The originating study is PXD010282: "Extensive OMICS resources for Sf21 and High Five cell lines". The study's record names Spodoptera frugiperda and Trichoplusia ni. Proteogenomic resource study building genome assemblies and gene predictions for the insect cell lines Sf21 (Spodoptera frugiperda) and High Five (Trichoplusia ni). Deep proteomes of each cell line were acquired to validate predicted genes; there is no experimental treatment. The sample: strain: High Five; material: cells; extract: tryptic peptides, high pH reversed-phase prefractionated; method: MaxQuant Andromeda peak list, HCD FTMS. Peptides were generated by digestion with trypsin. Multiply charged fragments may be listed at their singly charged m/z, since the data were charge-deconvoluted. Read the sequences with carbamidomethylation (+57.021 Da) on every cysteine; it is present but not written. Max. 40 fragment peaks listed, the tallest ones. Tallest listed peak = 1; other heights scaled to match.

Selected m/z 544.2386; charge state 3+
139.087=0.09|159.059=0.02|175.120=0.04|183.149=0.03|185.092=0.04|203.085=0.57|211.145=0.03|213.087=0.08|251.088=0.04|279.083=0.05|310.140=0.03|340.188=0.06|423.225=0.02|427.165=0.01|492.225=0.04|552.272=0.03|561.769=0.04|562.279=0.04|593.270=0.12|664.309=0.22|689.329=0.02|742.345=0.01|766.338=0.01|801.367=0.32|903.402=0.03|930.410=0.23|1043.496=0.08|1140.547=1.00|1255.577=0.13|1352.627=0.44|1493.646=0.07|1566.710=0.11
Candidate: M[Oxidation]MPDPLEHATGMER
Chance of being right: 0.65
Alternatives: MM[Oxidation]PDPLEHATGMER (0.35)
Observed mass: 1629.694 Da
Fragment assignments, taking the likeliest candidate: y1 = 175.120 | y4 = 492.225 | y5 = 593.270 | y6 = 664.309 | y7 = 801.367 | y8 = 930.410 | y9 = 1043.496 | y10 = 1140.547 | y11 = 1255.577 | y12 = 1352.627 | b2 = 279.083 | y10-18^2 = 561.769 | b4-64 = 427.165 | b8-64 = 903.402 | a2 = 251.088 | int. PL-28 = 183.149 | int. PD-28 = 185.092 | int. PL = 211.145 | int. PD = 213.087 | int. PDP = 310.140 | int. PLE = 340.188 | int. PDPL = 423.225 | int. PDPLEH = 689.329